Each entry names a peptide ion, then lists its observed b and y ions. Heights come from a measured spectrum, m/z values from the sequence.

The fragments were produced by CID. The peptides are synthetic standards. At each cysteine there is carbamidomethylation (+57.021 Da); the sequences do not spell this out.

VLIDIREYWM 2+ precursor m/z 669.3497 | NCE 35
213.160 10 b2+
326.244 5 b3+
336.138 30 y2+
441.271 10 b4+
499.201 6 y3+
501.785 5 b8++
554.355 8 b5+
563.273 23 y8++
594.824 100 b9++
619.816 4 y9++
628.244 7 y4+
710.456 10 b6+
784.345 14 y5+
839.499 8 b7+
897.429 9 y6+
1002.562 75 b8+
1012.456 26 y7+
1125.540 31 y8+
1188.641 23 b9+

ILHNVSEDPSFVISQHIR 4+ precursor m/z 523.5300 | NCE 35
227.175 2 b2+
289.176 3 b5++
320.680 2 y5++
332.692 8 b6++
333.863 1 y8+++
364.234 1 b3+
377.222 6 y6++
395.224 76 y10+++
397.214 8 b7++
425.262 2 y3+
426.756 8 y7++
433.567 17 y11+++
454.727 52 b8++
476.581 1 y12+++
478.277 2 b4+
500.290 14 y8++
503.254 3 b9++
505.591 6 y13+++
543.806 15 y9++
546.770 2 b10++
577.346 8 b5+
592.333 100 y10++
620.304 2 b11++
622.315 5 y16+++
640.353 10 y5+
649.846 43 y11++
660.010 11 y17+++
664.378 7 b6+
669.838 3 b12++
714.367 24 y12++
753.437 3 y6+
757.884 17 y13++
793.420 6 b7+
908.447 17 b8+

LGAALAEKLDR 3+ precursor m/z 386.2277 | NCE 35
171.113 4 b2+
175.119 2 y1+
366.206 2 y6++
377.727 2 b8++
422.748 2 y7++
458.267 8 y8++
493.785 44 y9++
522.296 100 y10++

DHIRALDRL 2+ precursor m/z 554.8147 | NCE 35
253.093 3 b2+
288.203 14 y2+
366.177 2 b3+
428.772 1 y7++
489.267 8 b8++
497.301 100 y8++
522.278 1 b4+
587.351 2 y5+
706.399 5 b6+
821.426 14 b7+

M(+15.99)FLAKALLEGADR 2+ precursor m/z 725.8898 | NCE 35
290.146 2 y2+
295.111 17 b2+
361.183 2 y3+
387.211 2 y7++
408.195 43 b3+
418.204 29 y4+
479.232 12 b4+
486.777 7 y9++
522.296 6 y10++
547.247 21 y5+
578.838 19 y11++
607.327 4 b5+
638.834 1 b12++
652.372 6 y12++
660.331 39 y6+
678.364 14 b6+
773.415 50 y7+
791.448 9 b7+
844.452 100 y8+
904.532 8 b8+
972.547 53 y9+
1033.575 12 b9+
1043.584 55 y10+
1090.597 1 b10+
1156.668 16 y11+
1161.634 3 b11+
1276.661 9 b12+
1303.737 8 y12+

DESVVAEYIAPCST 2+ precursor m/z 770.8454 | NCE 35
245.077 2 b2+
332.109 2 b3+
367.128 3 y3+
431.177 5 b4+
464.181 67 y4+
530.246 10 b5+
535.218 74 y5+
601.283 9 b6+
648.302 23 y6+
730.325 84 b7+
811.365 100 y7+
893.389 16 b8+
940.408 18 y8+
1006.473 76 b9+
1011.445 26 y9+
1077.510 81 b10+
1110.514 14 y10+
1334.593 3 b12+

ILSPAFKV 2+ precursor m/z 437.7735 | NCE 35
227.175 38 b2+
246.181 2 y2+
281.173 2 y5++
314.207 17 b3+
324.689 8 y6++
379.234 5 b7++
381.231 1 y7++
393.250 2 y3+
464.287 1 y4+
561.340 26 y5+
629.366 3 b6+
648.372 100 y6+
757.461 8 b7+
761.456 6 y7+

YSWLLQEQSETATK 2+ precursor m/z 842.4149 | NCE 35
248.160 2 y2+
319.198 7 y3+
420.245 22 y4+
437.182 16 b3+
549.288 10 y5+
550.266 20 b4+
567.786 1 y10++
636.320 34 y6+
663.350 24 b5+
717.367 48 y12++
760.883 2 y13++
764.378 30 y7+
791.409 18 b6+
893.421 64 y8+
920.451 13 b7+
1021.480 100 y9+
1048.510 12 b8+
1134.564 81 y10+
1135.542 39 b9+
1247.648 28 y11+
1264.584 11 b10+
1365.632 6 b11+
1433.727 2 y12+
1436.669 5 b12+
1520.759 3 y13+
1537.717 5 b13+

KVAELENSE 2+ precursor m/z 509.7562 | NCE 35
148.060 9 y1+
228.171 9 b2+
235.092 26 y2+
299.208 22 b3+
349.135 35 y3+
428.250 61 b4+
436.230 43 b8++
478.178 65 y4+
541.334 100 b5+
591.262 43 y5+
670.377 52 b6+
720.305 17 y6+
784.420 35 b7+
791.342 13 y7+
871.452 52 b8+
890.410 9 y8+

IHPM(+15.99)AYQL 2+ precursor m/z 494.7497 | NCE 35
251.150 9 b2+
260.160 9 y2+
365.173 14 b6++
423.224 4 y3+
429.202 100 b7++
438.208 4 y7++
566.276 11 b5+
729.339 33 b6+
738.349 9 y6+
857.397 45 b7+

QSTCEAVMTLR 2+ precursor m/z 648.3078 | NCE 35
216.098 3 b2+
288.203 11 y2+
317.146 4 b3+
345.702 1 y6++
389.251 40 y3+
477.176 2 b4+
490.239 8 y8++
520.291 100 y4+
540.762 8 y9++
584.278 43 y10++
606.219 6 b5+
619.360 42 y5+
677.256 2 b6+
690.397 35 y6+
776.324 9 b7+
819.439 19 y7+
907.365 4 b8+
979.470 8 y8+
1008.412 2 b9+
1080.518 11 y9+
1121.497 2 b10+
1167.550 2 y10+

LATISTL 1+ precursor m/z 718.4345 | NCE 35
233.150 2 y2+
286.176 17 b3+
320.182 13 y3+
399.260 75 b4+
433.266 12 y4+
486.292 37 b5+
534.313 52 y5+
587.340 100 b6+
605.350 21 y6+

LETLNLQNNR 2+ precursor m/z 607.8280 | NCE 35
243.134 26 b2+
289.162 14 y2+
344.182 24 b3+
379.699 3 y6++
403.205 61 y3+
457.266 11 b4+
486.765 82 y8++
531.263 100 y4+
551.286 11 y9++
571.309 20 b5+
644.347 55 y5+
684.393 24 b6+
758.390 98 y6+
812.451 14 b7+
871.474 30 y7+
926.494 6 b8+
972.522 79 y8+
1040.537 5 b9+